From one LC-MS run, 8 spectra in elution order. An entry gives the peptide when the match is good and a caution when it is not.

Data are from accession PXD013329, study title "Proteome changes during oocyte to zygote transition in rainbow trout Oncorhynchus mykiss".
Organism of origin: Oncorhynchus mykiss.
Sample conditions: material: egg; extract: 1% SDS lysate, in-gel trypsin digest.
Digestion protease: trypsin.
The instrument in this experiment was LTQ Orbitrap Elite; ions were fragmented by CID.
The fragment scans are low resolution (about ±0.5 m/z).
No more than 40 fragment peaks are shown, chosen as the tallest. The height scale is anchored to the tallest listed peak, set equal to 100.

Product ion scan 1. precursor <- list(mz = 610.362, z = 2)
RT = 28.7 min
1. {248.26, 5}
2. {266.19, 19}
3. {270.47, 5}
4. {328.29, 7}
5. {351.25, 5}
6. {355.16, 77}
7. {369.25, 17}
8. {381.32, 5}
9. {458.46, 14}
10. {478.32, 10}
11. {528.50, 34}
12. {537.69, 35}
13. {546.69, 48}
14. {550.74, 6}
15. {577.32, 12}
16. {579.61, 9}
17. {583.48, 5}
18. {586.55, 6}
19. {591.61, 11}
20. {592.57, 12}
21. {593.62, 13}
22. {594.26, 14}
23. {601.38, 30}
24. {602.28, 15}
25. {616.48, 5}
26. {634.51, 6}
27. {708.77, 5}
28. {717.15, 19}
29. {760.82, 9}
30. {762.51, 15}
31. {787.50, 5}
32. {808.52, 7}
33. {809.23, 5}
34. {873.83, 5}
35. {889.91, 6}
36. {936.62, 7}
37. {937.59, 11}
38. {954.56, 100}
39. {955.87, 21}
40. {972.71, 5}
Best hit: AGHPASIKPITK 0.99
Bond coverage: 5 of 11
Order not fixed by the main ion series: A1-G2, P4-I7, P9-I10, T11-K12
Annotation: {"266.19": "b3", "458.46": "y4", "537.69": "b11²⁺ or y10-H2O²⁺", "546.69": "y10²⁺", "586.55": "y5", "601.38": "prec-H2O²⁺", "616.48": "b7-H2O", "634.51": "b7", "762.51": "b8", "936.62": "y9-H2O", "937.59": "y9-NH3", "954.56": "y9", "972.71": "b10"}

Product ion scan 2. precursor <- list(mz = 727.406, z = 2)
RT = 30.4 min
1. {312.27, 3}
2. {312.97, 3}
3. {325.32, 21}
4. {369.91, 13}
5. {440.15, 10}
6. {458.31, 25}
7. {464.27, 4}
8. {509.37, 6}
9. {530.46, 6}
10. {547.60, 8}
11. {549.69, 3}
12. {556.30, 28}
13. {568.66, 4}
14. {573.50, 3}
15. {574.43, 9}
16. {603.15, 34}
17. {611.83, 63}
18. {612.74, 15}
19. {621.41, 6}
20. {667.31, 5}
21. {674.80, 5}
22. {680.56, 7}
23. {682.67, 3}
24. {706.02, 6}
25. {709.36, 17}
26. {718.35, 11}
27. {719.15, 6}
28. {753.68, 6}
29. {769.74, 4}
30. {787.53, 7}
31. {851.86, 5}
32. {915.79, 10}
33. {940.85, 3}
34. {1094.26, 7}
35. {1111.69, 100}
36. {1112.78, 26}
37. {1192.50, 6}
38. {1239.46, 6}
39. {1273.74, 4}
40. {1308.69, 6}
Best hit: TIQPVQSNKPVDK 0.99
Bond coverage: 5 of 12
Order not fixed by the main ion series: T1-Q3, S7-K9, P10-K13
Annotation: {"325.32": "b3-H2O", "440.15": "b4", "458.31": "y4", "547.60": "b10²⁺ or y10-H2O²⁺", "556.30": "y10²⁺", "611.83": "y11-H2O²⁺", "667.31": "b6", "718.35": "prec-H2O²⁺", "787.53": "y7", "915.79": "y8", "1111.69": "y10", "1112.78": "y10+i"}

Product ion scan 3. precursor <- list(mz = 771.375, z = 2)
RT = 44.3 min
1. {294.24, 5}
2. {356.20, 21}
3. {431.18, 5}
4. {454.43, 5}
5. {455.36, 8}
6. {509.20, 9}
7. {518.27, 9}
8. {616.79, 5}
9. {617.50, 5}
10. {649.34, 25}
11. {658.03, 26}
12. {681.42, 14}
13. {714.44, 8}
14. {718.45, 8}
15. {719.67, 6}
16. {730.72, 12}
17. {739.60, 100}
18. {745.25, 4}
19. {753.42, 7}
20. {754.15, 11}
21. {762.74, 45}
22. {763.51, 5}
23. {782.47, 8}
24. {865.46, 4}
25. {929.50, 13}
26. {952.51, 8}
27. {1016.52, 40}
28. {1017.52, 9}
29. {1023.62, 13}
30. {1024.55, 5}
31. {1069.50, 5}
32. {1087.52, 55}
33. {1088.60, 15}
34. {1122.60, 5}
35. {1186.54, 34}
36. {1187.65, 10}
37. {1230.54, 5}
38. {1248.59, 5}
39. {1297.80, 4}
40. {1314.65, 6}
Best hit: NLQVASFTYSHM[+15.9949]K 0.99
Bond coverage: 11 of 12
Order not fixed by the main ion series: M12-K13
Annotation: {"294.24": "y2", "356.20": "b3", "431.18": "y3", "455.36": "b4", "509.20": "b5-NH3 or y8²⁺", "518.27": "y4", "658.03": "y11²⁺", "681.42": "y5", "714.44": "y12²⁺", "762.74": "prec-H2O²⁺", "782.47": "y6", "929.50": "y7", "1016.52": "y8", "1017.52": "y8+i", "1024.55": "b9", "1069.50": "y9-H2O", "1087.52": "y9", "1088.60": "y9+i", "1186.54": "y10", "1187.65": "y10+i", "1230.54": "b11-H2O", "1248.59": "b11", "1314.65": "y11"}

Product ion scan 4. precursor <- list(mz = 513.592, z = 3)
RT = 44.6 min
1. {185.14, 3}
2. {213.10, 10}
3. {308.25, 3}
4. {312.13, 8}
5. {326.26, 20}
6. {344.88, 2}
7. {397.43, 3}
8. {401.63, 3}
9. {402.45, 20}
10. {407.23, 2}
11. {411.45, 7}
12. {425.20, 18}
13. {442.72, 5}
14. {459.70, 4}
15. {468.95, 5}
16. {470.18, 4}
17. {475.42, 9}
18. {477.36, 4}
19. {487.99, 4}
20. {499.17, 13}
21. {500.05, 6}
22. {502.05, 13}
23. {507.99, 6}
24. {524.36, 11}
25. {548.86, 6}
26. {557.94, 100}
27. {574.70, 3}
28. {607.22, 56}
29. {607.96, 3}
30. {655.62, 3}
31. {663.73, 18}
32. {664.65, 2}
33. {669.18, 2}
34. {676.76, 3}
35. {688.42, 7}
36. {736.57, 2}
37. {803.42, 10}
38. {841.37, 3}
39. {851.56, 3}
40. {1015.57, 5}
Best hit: DPIVVPDN[+0.9840]NYVHR 0.95
Bond coverage: 9 of 12
Order not fixed by the main ion series: N9-V11, H12-R13
Annotation: {"185.14": "a2", "213.10": "b2", "308.25": "b3-H2O", "312.13": "y2", "326.26": "b3", "344.88": "y5²⁺", "402.45": "y6²⁺", "407.23": "b4-H2O", "425.20": "b4", "459.70": "y7²⁺", "475.42": "y12³⁺", "524.36": "b5", "548.86": "y9-H2O²⁺", "557.94": "y9²⁺", "607.22": "y10²⁺", "663.73": "y11²⁺", "688.42": "y5", "736.57": "b7", "803.42": "y6", "851.56": "b8", "1015.57": "y8"}

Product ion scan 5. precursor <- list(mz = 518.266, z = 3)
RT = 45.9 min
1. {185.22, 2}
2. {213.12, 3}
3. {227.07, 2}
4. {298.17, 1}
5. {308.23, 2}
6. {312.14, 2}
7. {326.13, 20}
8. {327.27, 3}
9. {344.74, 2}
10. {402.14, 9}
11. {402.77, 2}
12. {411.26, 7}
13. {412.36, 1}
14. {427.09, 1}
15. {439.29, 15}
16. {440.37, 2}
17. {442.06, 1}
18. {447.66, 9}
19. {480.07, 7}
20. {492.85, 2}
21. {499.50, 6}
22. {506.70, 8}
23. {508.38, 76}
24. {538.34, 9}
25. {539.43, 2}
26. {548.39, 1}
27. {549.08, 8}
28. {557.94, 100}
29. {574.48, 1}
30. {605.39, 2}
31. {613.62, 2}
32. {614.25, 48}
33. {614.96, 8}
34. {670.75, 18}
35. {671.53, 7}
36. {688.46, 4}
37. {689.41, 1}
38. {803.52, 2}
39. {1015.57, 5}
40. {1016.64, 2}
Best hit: DPIIVPDN[+0.9840]NYVHR 0.85; else DPIIVPDNN[+0.9840]YVHR 0.15
Bond coverage: 9 of 12
Order not fixed by the main ion series: P6-D7, N9-Y10, H12-R13
Annotation (best match): {"185.22": "a2", "213.12": "b2", "308.23": "b3-H2O", "312.14": "y2", "326.13": "b3", "402.14": "y6²⁺", "411.26": "y3", "412.36": "y3+i", "439.29": "b4", "440.37": "b4+i", "447.66": "y11³⁺", "480.07": "y12³⁺", "499.50": "y8-H2O²⁺", "508.38": "y8²⁺", "538.34": "b5", "539.43": "b5+i", "549.08": "y9-H2O²⁺", "557.94": "y9²⁺", "614.25": "y10²⁺", "670.75": "y11²⁺", "688.46": "y5", "689.41": "y5+i", "803.52": "y6", "1015.57": "y8", "1016.64": "y8+i"}

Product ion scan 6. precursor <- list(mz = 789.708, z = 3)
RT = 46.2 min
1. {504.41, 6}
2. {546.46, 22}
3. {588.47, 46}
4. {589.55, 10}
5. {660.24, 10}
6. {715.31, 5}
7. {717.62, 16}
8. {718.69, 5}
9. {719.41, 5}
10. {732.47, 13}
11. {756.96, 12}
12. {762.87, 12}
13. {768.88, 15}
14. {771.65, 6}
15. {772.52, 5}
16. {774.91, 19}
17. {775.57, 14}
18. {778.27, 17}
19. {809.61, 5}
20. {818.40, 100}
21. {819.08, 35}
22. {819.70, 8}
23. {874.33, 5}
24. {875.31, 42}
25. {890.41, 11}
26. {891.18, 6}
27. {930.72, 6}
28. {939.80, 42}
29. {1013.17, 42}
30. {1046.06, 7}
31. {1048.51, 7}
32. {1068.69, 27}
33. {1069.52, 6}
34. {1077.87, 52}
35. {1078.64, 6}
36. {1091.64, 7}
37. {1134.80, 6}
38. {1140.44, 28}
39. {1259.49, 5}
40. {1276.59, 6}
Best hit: VNEM[+15.9949]EISNDN[+0.9840]LPYKDPSGSIK 0.60; else VNEM[+15.9949]EISN[+0.9840]DNLPYKDPSGSIK 0.35
Annotation (best match): {"546.46": "y10²⁺", "588.47": "y6", "589.55": "y6+i", "660.24": "y12²⁺", "715.31": "b6-NH3", "732.47": "b6", "756.96": "y20³⁺", "768.88": "b13²⁺", "774.91": "y14²⁺", "809.61": "y15-H2O²⁺", "818.40": "y15²⁺", "875.31": "y16²⁺", "890.41": "b15²⁺", "939.80": "y17²⁺", "1013.17": "y18²⁺", "1048.51": "b9", "1068.69": "y19-H2O²⁺", "1077.87": "y19²⁺", "1091.64": "y10", "1134.80": "y20²⁺", "1276.59": "b11"}

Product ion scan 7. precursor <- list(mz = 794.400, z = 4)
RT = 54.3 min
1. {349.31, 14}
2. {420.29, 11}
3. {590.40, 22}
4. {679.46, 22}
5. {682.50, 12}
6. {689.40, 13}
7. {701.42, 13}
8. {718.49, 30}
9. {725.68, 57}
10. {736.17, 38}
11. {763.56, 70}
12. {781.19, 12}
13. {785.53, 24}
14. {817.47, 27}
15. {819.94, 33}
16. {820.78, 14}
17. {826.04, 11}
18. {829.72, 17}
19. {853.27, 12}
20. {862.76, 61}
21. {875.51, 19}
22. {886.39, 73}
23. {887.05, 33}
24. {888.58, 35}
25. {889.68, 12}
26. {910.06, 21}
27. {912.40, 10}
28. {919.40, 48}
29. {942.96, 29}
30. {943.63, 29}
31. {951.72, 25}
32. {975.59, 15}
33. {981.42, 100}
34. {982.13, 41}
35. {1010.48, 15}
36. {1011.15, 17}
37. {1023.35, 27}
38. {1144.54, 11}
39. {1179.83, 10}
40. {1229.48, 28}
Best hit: YC[+57.0215]VEHPNC[+57.0215]PAELVKPIHELAVQAVAN[+0.9840]SK 0.90
Bond coverage: 16 of 27
Order not fixed by the main ion series: Y1-E4, P6-E11, K14-H17
Annotation: {"349.31": "y3", "420.29": "y4", "590.40": "y6", "679.46": "b11²⁺", "689.40": "b5", "701.42": "y7-NH3", "718.49": "y7", "725.68": "b18³⁺", "736.17": "b12²⁺", "785.53": "b13²⁺", "817.47": "y8", "819.94": "b21³⁺", "829.72": "y23³⁺", "853.27": "y16²⁺", "862.76": "b22³⁺", "875.51": "y24³⁺", "886.39": "b23³⁺", "888.58": "y9", "889.68": "y9+i", "919.40": "b24³⁺", "942.96": "b25³⁺", "981.42": "b26³⁺", "1010.48": "b27³⁺", "1023.35": "b17²⁺", "1144.54": "b19²⁺", "1179.83": "b20²⁺", "1229.48": "b21²⁺"}

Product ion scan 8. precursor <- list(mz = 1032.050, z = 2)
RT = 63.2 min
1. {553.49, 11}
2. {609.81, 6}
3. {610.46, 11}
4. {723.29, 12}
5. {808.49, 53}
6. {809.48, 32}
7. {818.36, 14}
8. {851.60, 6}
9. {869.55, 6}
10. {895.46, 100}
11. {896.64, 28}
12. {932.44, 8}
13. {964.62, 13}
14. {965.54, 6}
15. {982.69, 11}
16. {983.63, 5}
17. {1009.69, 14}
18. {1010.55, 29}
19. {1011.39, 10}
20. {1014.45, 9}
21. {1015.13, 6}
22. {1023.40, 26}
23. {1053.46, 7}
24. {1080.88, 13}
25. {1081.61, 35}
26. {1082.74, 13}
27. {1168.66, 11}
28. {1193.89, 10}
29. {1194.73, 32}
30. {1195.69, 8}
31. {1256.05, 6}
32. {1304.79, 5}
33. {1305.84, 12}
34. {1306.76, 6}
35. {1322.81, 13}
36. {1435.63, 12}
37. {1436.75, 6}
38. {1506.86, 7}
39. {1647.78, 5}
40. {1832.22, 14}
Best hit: SIIDQALQLAN[+0.9840]SPSAHALGR 0.99
Bond coverage: 13 of 19
Order not fixed by the main ion series: S1-I2, I3-D4, P13-A15, A17-L18, G19-R20
Annotation: {"553.49": "y5", "610.46": "b6-H2O", "723.29": "b7-H2O", "808.49": "y8", "809.48": "y8+i", "818.36": "y16²⁺", "851.60": "b8-H2O", "869.55": "b8", "895.46": "y9", "896.64": "y9+i", "932.44": "y18²⁺", "964.62": "b9-H2O", "982.69": "b9", "983.63": "b9+i", "1010.55": "y10", "1011.39": "y10+i", "1023.40": "prec-H2O²⁺", "1053.46": "b10", "1081.61": "y11", "1082.74": "y11+i", "1168.66": "b11", "1194.73": "y12", "1195.69": "y12+i", "1304.79": "y13-H2O", "1305.84": "y13-NH3", "1306.76": "y13-NH3+i", "1322.81": "y13", "1435.63": "y14", "1436.75": "y14+i", "1506.86": "y15", "1647.78": "b16", "1832.22": "b18"}